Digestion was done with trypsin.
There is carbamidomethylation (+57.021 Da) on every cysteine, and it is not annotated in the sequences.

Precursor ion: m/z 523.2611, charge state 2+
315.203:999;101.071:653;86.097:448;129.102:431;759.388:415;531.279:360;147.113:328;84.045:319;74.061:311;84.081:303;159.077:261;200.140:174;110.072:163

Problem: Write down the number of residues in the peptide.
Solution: Its length is 10 residues.

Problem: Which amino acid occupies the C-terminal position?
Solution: Lysine (K).

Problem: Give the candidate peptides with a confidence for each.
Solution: TGQEVTDPAK
ID confidence: 99%
Close rivals: none

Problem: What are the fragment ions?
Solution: 147.11 y1; 315.20 y3; 531.28 y5; 759.39 y7; 159.08 b2; 129.10 y1-H2O; 200.14 y2-H2O; 74.06 a1; 84.05 immonium E-H2O; 84.08 immonium K-NH3; 101.07 immonium Q

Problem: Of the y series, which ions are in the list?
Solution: y1, y3, y5 and y7.

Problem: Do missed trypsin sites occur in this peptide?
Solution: No missed cleavages.

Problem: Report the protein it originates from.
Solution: Alpha-2-HS-glycoprotein (Ahsg, P24090), residues 209 to 218.

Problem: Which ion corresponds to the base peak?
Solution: The peak at m/z 315.203 is assigned to y3, which represents the last 3 residues (PAK), charge 1+.